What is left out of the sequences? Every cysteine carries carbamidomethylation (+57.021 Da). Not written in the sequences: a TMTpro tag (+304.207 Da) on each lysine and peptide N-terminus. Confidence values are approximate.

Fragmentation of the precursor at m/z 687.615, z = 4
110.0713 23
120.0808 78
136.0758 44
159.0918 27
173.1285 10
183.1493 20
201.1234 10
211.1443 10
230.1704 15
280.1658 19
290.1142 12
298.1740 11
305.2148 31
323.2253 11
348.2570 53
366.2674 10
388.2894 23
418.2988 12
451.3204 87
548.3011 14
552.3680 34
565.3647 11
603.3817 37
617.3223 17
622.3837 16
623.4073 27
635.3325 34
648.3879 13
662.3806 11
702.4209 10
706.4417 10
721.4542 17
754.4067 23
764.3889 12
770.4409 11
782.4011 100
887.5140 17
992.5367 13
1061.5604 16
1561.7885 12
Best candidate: QDSFPISLEQAVTDAAM[Oxidation]ATK [highly likely]
Modified residues: oxidation on M17
Elemental formula: C107[13C]14H197N25[15N]4O40S
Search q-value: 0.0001
Source protein: Microtubule-associated protein 2 (Map2, P15146)
Protein positions: 496-515
Precursor neutral mass: 2746.431 Da
Order not shown by the fragments: Q1-D2, P5-I6, S7-A16
Ions assigned: 120.08 imm. F; 173.13 int(IS-CO); 183.15 int(PI-CO); 201.12 int(IS); 211.14 int(PI); 280.17 int(PIS-H2O); 298.17 int(PIS); 305.21 intact tag; 451.32 y1+; 548.30 b2+; 552.37 y2+; 617.32 b3-H2O+; 623.41 y3+; 635.33 b3+; 706.44 y4-CH4SO+; 754.41 a4+; 764.39 b4-H2O+; 770.44 y4+; 782.40 b4+; 992.54 b6+; 1061.56 b7-H2O+

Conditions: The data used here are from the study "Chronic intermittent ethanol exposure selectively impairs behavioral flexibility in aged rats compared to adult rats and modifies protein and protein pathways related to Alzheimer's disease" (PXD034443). The analysed material came from Rattus norvegicus. The digest was prepared with trypsin. Measurements were performed with Q Exactive HF as the instrument.